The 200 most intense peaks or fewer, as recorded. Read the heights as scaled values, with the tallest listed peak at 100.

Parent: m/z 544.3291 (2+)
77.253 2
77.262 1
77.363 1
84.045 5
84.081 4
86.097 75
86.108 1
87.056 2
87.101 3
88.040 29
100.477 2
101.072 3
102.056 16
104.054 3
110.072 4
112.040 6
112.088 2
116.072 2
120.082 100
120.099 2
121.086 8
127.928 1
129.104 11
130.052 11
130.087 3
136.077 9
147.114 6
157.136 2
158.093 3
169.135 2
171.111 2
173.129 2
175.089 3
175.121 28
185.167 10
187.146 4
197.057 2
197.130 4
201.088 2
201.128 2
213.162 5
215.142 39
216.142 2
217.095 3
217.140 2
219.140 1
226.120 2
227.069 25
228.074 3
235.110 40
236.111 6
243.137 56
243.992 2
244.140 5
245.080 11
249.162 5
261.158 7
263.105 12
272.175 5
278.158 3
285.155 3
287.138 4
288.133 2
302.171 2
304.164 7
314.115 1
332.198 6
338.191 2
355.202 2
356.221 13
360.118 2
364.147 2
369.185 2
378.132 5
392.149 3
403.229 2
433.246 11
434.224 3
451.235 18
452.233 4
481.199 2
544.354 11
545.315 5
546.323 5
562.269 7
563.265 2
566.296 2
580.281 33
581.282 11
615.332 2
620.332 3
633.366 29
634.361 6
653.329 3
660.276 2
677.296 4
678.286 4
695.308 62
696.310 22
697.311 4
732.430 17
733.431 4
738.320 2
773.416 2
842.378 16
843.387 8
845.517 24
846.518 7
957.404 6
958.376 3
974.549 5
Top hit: LELVSITANK, confident, 99%
Mass error: +13.9 ppm; Backbone bonds with an ion: 8 of 9; Source protein: Serine hydroxymethyltransferase, mitochondrial (SHMT2, P34897); Location: 400-409; Precursor neutral mass: 1086.644 Da; Order not shown by the fragments: S5-I6
Fragment matches: 84.045 imm(E-H2O), 84.081 imm(K-NH3), 86.097 imm(L/I), 87.056 imm(N), 87.101 imm(L/I) isotope, 102.056 imm(E), 129.104 y_1-H2O, 130.087 y_1-NH3, 147.114 y_1, 215.142 a_2, 216.142 a_2 isotope, 243.137 b_2, 244.140 b_2 isotope, 261.158 y_2, 287.138 int(TAN), 332.198 y_3, 356.221 b_3, 433.246 y_4, 633.366 y_6, 732.430 y_7, 733.431 y_7 isotope, 845.517 y_8, 846.518 y_8 isotope, 974.549 y_9

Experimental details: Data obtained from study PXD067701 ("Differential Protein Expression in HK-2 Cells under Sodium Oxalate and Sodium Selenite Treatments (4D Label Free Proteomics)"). The sample was obtained from Homo sapiens. Sample conditions: strain: HK-2; material: cells. The protease used was trypsin. Spectra were recorded on Q Exactive using HCD fragmentation.